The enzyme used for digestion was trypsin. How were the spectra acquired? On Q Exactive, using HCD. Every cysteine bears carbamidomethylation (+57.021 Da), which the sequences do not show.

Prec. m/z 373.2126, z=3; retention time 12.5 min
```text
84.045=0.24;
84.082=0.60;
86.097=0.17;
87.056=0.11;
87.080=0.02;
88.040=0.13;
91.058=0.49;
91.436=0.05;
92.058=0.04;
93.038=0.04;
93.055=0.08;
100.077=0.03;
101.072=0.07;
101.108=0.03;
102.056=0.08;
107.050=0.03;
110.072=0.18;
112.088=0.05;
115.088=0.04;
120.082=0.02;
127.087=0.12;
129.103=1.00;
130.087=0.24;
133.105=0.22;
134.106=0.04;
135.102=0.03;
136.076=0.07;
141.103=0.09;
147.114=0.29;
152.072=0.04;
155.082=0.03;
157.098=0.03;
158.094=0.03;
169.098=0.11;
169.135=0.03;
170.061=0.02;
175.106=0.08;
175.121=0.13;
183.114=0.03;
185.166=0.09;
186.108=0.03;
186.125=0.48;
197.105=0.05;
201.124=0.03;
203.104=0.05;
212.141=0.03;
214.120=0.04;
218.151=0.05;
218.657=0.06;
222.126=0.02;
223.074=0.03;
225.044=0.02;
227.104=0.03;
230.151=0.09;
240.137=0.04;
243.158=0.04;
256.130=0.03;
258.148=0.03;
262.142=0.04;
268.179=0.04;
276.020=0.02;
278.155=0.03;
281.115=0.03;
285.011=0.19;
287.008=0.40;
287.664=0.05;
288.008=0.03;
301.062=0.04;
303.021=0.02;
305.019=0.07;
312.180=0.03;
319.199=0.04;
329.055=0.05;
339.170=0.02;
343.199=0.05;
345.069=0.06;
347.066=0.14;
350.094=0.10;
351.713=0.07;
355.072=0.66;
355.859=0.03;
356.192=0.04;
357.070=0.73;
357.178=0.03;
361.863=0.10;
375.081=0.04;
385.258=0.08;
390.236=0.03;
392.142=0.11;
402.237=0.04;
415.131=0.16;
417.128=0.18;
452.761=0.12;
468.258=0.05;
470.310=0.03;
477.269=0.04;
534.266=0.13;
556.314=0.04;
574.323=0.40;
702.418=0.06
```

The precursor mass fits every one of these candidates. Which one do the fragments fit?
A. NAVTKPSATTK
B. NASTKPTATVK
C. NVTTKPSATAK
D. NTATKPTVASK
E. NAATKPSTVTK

NVTTKPSATAK (C).

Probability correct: 99%
Peaks accounted for: imm K-NH3 at 84.082, a1 at 87.056, imm K at 101.108, y1-H2O at 129.103, y1-NH3 at 130.087, y1 at 147.114, a2 at 186.125, y2-NH3 at 201.124, b2 at 214.120, y2 at 218.151, internal PSA at 256.130, y6^2 at 287.664, b6-H2O^2 at 312.180, y3 at 319.199, y7-NH3^2 at 343.199, y7^2 at 351.713, b7-NH3^2 at 356.192, internal PSAT at 357.178, y4 at 390.236, y8^2 at 402.237, y9^2 at 452.761, y5 at 477.269, y6-H2O at 556.314, y6 at 574.323, y7 at 702.418